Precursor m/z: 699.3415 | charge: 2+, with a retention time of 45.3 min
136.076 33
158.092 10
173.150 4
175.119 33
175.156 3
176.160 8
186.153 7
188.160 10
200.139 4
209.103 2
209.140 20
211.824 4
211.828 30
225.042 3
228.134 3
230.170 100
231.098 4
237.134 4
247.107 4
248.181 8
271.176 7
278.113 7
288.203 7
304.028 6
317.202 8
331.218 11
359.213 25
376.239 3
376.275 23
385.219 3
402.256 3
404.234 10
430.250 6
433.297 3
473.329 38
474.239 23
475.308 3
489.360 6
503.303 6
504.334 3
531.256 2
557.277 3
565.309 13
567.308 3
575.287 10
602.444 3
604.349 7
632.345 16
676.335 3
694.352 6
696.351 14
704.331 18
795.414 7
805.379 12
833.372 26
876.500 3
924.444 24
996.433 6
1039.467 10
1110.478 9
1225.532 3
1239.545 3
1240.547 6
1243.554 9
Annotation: {"136.076": "immonium Y", "158.092": "y1-NH3", "175.119": "y1", "200.139": "int. NL-CO", "228.134": "int. NL", "230.170": "tag ion", "231.098": "int. TE", "271.176": "y2-NH3", "278.113": "int. YN", "288.203": "y2", "331.218": "a1", "359.213": "b1", "385.219": "y3-NH3", "474.239": "b2", "557.277": "b3-H2O", "565.309": "y4", "575.287": "b3", "676.335": "y5-H2O", "694.352": "y5", "704.331": "b4", "805.379": "y6-H2O", "833.372": "b5", "924.444": "y7", "996.433": "b6", "1039.467": "y8", "1110.478": "b7"}
Best match: [+229.1629]-EDTEEYNLR
Chance of being right: 0.99
Other possibilities: none
Calculated monoisotopic mass: 1396.6673 Da | Precursor error: +0.8 ppm | Intensity explained: 58% | Bond coverage: 8 of 8 | Neutral mass: 1396.668 Da

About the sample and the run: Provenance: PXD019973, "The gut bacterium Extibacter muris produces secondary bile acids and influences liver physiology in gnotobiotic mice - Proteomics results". The sample was sourced from Mus musculus. Sample details: material: liver. The digesting enzyme was trypsin. Measured on Q Exactive HF.